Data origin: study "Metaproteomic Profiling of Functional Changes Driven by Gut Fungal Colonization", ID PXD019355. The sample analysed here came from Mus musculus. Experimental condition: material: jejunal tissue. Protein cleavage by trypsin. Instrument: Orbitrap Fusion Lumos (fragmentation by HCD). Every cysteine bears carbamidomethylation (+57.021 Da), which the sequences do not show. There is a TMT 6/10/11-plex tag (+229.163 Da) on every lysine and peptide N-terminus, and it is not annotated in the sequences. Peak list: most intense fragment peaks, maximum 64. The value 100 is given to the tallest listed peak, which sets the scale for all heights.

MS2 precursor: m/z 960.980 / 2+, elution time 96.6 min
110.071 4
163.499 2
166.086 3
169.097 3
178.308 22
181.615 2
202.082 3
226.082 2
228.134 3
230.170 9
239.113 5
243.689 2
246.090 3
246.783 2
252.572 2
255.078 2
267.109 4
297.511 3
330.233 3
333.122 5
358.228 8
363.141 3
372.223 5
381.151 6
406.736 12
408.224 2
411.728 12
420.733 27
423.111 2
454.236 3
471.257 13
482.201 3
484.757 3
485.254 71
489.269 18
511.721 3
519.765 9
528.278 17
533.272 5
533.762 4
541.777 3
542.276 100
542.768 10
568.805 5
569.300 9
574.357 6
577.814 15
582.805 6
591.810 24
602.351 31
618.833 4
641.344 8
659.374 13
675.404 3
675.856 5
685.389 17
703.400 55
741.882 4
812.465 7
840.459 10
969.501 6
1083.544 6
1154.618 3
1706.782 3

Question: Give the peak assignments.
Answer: y1 at 166.086, b2 at 358.228, b3 at 489.269, b4 at 602.351, b5 at 703.400, b6 at 840.459, b7 at 969.501, b8 at 1083.544, b8^2 at 542.276, b9^2 at 591.810, b10^2 at 641.344, b12^2 at 741.882, b3-H2O at 471.257, b5-H2O at 685.389, b8-H2O^2 at 533.272, b8-NH3^2 at 533.762, b9-H2O^2 at 582.805, b11-H2O^2 at 675.856, a2 at 330.233, a4 at 574.357, a5 at 675.404, a6 at 812.465, int(SN) at 202.082, int(TH) at 239.113, int(NM) at 246.090, int(HE) at 267.109, int(SNM) at 333.122, int(HEN-H2O) at 363.141, int(HEN) at 381.151, int(THEN) at 482.201, imm(H) at 110.071, intact tag at 230.170

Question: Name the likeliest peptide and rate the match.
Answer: GAMLTHENVVSNMAAF
Est. probability: 0.99

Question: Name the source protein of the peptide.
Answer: Long-chain-fatty-acid--CoA ligase 5 (Acsl5, Q8JZR0), residues 270 to 285.

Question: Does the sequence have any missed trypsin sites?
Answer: The peptide contains none.

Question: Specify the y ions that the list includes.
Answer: y1.

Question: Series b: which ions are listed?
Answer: b2, b3, b4, b5, b6, b7, b8, b9, b10 and b12.